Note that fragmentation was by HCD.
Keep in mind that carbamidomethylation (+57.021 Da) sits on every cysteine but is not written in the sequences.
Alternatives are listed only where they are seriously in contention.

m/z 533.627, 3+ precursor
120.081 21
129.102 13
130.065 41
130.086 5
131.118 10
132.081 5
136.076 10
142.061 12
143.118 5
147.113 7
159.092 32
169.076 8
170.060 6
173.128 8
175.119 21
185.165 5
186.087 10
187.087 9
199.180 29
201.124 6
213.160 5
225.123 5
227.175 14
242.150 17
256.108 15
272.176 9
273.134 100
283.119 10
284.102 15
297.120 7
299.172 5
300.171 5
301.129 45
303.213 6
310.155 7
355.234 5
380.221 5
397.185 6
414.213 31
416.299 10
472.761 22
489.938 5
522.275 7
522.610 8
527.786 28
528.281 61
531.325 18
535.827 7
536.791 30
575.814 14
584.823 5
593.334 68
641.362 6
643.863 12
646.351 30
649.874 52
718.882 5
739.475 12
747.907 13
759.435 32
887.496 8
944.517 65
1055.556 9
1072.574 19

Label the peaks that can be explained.
y1 +R	175.119
y2 +K	303.213
y3 +I	416.299
y4 +D	531.325
y5 +D	646.351
y6 +L	759.435
y6^2	380.221
y7 +Q	887.496
y8 +G	944.517
y8^2	472.761
y9 +Q	1072.574
y9^2	536.791
y10^2 +L	593.334
y11^2 +L	649.874
b2 +NW	301.129
b3 +L	414.213
y9-NH3	1055.556
y9-H2O^2	527.786
y9-NH3^2	528.281
y10-NH3^2	584.823
y11-NH3^2	641.362
b2-H2O	283.119
b2-NH3	284.102
b3-NH3	397.185
a2	273.134
int(QG)	186.087
int(LL-CO)	199.180
int(LL)	227.175
int(LQ)	242.150
int(WL-CO)	272.176
int(LQG)	299.172
int(WL)	300.171
int(LLQ)	355.234
Imm-W	159.092

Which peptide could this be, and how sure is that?
NWLLQGQLDDIKR
Reliability: secure

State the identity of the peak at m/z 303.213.
m/z: 303.213 | Ion: y2 | Description: the last 2 residues (KR), charge 1+

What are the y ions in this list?
y1, y2, y3, y4, y5, y6, y7, y8, y9, y10 and y11.